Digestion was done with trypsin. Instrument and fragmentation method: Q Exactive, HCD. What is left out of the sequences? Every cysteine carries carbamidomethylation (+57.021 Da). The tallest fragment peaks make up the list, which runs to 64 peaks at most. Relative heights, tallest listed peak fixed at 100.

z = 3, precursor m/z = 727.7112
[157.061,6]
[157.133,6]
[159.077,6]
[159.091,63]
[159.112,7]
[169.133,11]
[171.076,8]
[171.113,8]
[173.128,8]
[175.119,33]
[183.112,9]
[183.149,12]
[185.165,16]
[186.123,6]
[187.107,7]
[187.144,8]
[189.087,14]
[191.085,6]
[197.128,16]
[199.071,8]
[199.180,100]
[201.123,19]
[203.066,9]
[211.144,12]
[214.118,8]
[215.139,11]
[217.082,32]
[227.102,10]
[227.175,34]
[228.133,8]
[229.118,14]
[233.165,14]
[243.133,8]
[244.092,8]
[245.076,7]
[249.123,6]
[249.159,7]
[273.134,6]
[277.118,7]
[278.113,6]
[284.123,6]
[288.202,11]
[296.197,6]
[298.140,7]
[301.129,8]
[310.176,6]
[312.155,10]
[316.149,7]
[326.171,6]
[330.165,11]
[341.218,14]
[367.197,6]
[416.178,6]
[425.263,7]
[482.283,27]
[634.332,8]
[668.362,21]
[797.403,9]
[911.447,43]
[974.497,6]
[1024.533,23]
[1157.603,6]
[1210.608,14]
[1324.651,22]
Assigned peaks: y1 +R 175.119; y2 +I 288.202; y3 +H 425.263; y4 +G 482.283; y5 +W 668.362; y6 +E 797.403; y7 +N 911.447; y8 +I 1024.533; y9 +W 1210.608; y10 +N 1324.651; b2 +LL 227.175; y5-NH3++ 326.171; b3-H2O 296.197; a2 199.180; internal-SV-CO 159.112; internal-LS-CO 173.128; internal-LS-H2O 183.112; internal-VN-CO 186.123; internal-SV 187.107; internal-SE-CO 189.087; internal-SE-H2O 199.071; internal-LS 201.123; internal-DS 203.066; internal-VN 214.118; internal-EI-CO 215.139; internal-SE 217.082; internal-IN 228.133; internal-ID 229.118; internal-EI 243.133; internal-NE 244.092; internal-NW-CO 273.134; internal-IDS-H2O 298.140; internal-NW 301.129; internal-LSE-H2O 312.155; internal-IDS 316.149; internal-LSE 330.165; internal-DSVN 416.178; imm(W) 159.091
Proposed peptide: LLSEIDSVNWINEWGHIR
Estimated probability: 99%
Mods: none; Molecular formula: C99H149N27O29; Calculated monoisotopic mass: 2180.1015 Da; Mass error: +4.7 ppm; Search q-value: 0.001; Protein: Isoleucine--tRNA ligase (ileS, A0AAW4MQJ0); Protein positions: 424-441; Measured neutral mass: 2180.112 Da; Stretches of unproven order: S3-V8